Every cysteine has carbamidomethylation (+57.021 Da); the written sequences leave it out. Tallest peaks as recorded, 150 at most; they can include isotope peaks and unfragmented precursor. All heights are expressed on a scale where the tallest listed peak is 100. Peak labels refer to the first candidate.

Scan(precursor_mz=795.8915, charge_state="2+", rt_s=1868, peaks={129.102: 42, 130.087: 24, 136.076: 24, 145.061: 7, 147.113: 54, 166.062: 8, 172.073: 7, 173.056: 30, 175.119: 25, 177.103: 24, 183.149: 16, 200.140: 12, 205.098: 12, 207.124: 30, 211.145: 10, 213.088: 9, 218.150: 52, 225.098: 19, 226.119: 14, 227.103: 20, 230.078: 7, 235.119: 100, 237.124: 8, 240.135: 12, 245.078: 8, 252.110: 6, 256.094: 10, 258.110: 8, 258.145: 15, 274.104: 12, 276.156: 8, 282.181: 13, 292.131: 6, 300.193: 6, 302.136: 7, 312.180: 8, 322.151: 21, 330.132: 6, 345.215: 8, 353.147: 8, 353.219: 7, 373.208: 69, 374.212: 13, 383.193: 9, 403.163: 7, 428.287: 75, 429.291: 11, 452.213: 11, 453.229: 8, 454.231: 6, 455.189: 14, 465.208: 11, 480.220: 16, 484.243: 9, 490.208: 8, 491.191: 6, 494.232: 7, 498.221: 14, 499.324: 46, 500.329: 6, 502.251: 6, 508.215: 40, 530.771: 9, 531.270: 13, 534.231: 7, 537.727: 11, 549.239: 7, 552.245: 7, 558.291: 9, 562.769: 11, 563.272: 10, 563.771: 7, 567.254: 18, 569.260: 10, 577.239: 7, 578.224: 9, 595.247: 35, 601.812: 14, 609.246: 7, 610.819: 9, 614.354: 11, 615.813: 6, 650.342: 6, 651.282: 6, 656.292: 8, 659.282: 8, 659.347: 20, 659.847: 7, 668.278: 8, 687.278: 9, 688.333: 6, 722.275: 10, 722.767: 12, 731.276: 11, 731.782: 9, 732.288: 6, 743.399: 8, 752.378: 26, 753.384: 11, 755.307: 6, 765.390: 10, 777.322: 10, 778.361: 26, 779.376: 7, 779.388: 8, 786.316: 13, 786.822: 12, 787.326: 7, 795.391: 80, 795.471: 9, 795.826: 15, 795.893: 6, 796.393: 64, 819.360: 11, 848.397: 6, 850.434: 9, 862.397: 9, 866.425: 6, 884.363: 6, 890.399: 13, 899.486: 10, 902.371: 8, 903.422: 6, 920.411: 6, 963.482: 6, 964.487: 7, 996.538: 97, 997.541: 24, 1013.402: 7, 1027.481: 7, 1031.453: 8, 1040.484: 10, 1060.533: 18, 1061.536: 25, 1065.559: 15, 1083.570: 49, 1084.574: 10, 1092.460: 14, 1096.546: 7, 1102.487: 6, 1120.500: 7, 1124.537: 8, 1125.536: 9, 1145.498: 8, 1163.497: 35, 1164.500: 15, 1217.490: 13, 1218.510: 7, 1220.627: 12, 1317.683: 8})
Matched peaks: 129.102 = y1-H2O, 130.087 = y1-NH3, 145.061 = a1, 147.113 = y1, 173.056 = b1, 183.149 = PI-CO internal, 200.140 = y2-H2O, 207.124 = PH-CO internal, 211.145 = PI internal, 218.150 = y2, 225.098 = HS internal, 235.119 = PH internal, 245.078 = ED internal, 256.094 = b2-H2O, 274.104 = b2, 282.181 = API internal, 322.151 = PHS internal, 353.147 = b3-H2O, 353.219 = APIA internal, 383.193 = PGVE internal, 428.287 = y4, 429.291 = y4 M+1, 480.220 = b9-H2O++, 490.208 = b4-H2O, 498.221 = PGVED internal, 499.324 = y5, 500.329 = y5 M+1, 508.215 = b4, 537.727 = b10-H2O++, 567.254 = a5, 569.260 = PGVEDA internal, 577.239 = b5-H2O, 595.247 = b5, 601.812 = y12-H2O++, 610.819 = y12++, 614.354 = y6, 650.342 = y13-H2O++, 659.347 = y13++, 659.847 = y13++ M+1, 743.399 = y7, 795.893 = precursor++, 848.397 = b8, 899.486 = y9, 996.538 = y10, 997.541 = y10 M+1, 1065.559 = y11-H2O, 1083.570 = y11, 1084.574 = y11 M+1, 1092.460 = b10, 1163.497 = b11, 1164.500 = b11 M+1, 1220.627 = y12, 1317.683 = y13
Proposed sequence: [Carbamyl]-ETPHSPGVEDAPIAK [very high]
Explained intensity: 50% | Cleavages seen: 12 of 14 | Neutral mass: 1589.768 Da | Order not shown by the fragments: G7-V8, P12-I13

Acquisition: The analysed material came from Homo sapiens. The protease here was trypsin. Fragmentation type: HCD.